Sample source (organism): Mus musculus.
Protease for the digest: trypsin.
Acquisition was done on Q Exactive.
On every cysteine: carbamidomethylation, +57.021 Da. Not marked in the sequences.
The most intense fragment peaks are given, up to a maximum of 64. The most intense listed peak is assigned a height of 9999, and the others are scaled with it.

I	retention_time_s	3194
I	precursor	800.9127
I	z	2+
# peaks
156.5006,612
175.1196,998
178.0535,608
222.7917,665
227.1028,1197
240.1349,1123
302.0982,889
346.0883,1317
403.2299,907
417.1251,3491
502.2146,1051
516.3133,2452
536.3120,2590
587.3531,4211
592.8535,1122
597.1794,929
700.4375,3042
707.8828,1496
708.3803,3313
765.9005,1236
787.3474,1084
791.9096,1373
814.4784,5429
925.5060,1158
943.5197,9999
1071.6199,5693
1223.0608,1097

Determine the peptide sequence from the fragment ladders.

The precursor ion (m/z 800.9127, charge 2+) has a neutral mass of 1599.811 Da.

y series from the C-terminal end, starting value H2O + H+ (19.018):
y1 175.1196: +156.1018 = R
y3 403.2299: +228.1103 = possibly D + L/I, or E + V, or M + P
y4 516.3133: +113.0834 = L/I
y5 587.3531: +71.0398 = A
y6 700.4375: +113.0844 = L/I
y7 814.4784: +114.0409 = N
y8 943.5197: +129.0413 = E
y9 1071.6199: +128.1002 = K
What remains between the final y ion and the whole peptide (MH+)? 529.20 = residues not identified by this step

b ladder (N-terminus first), start = proton (1.007):
b(n) 302.0982: +301.0909 = possibly D + W
b(n) 417.1251: +115.0269 = D
b(n) 787.3474: +370.2223 = residues not identified by this step

Given the precursor mass, the b ion at 417.1251 and the y ion at 1071.6199 break bonds that are 113.08 apart: L/I

Combined: (301.0909 Da)DLKENLAL(228.1103 Da)R. These steps give only the mass of each gap. Mass does not tell L from I, so L stands for either.

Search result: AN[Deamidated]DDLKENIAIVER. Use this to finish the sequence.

301.0909 = AN[Deamidated]D (calculated 301.091)
228.1103 = VE (calculated 228.111)
Total: 1599.810 Da calculated, 1599.811 Da from the precursor.

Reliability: 98%
Explained peaks: 943.5197: y8, 1071.6199: y9, 814.4784: y7, 587.3531: y5, 417.1251: b4, 700.4375: y6, 536.3120: y9^2+, 516.3133: y4, 707.8828: y12^2+, 791.9096: precursor-H2O^2+, 346.0883: internal N[Deamidated]DD, 925.5060: y8-H2O, 592.8535: y10^2+, 787.3474: b7, 175.1196: y1, 403.2299: y3, 302.0982: b3